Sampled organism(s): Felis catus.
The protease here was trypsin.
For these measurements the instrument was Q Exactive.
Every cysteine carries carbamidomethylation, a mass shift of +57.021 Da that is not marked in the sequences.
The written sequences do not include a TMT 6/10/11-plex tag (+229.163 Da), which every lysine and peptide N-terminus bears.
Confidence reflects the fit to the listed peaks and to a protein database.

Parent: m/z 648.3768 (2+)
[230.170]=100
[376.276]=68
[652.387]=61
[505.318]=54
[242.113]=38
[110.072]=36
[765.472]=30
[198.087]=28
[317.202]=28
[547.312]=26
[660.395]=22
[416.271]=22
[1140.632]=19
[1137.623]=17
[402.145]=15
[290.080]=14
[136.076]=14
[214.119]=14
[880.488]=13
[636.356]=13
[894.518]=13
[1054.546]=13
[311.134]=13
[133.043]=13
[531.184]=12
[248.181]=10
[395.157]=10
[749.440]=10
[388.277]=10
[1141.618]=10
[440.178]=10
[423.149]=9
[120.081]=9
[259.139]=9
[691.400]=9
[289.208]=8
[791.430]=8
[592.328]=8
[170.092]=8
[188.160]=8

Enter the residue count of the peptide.
Peptide length = 7 residues.

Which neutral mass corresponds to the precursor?
The value is 1294.739 Da, the product of (m/z − 1.00728) and 2.

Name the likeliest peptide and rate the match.
SVMLMEK (99%)

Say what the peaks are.
y1	376.276
y2	505.318
y3	636.356
y4	749.440
y5	880.488
b1	317.202
b2	416.271
b3	547.312
b4	660.395
b5	791.430
a1	289.208
a2	388.277
intact tag	230.170